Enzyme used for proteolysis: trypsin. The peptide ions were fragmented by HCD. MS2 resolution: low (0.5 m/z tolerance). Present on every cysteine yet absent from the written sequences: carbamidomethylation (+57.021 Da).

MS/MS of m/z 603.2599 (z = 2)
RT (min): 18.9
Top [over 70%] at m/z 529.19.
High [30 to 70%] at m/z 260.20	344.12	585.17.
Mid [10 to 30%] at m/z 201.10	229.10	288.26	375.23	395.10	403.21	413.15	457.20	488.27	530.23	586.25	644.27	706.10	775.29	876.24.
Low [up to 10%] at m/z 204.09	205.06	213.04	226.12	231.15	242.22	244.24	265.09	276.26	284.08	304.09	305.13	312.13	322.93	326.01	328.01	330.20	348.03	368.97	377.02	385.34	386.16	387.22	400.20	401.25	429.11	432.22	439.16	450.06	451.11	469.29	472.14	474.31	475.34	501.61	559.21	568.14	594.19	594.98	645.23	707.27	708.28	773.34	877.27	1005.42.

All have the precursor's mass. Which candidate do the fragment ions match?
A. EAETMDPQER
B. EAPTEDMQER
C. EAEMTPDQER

Best fit: A

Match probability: 0.99
Assigned peaks:
y2 304.09
y3 432.22
y4 529.19
y5 644.27
y6 775.29
y7 876.24
y8 1005.42
b2 201.10
b3 330.20
b3-18 312.13
b4-18 413.15
a4 403.21
y4+i 530.23
y5+i 645.23
y7+i 877.27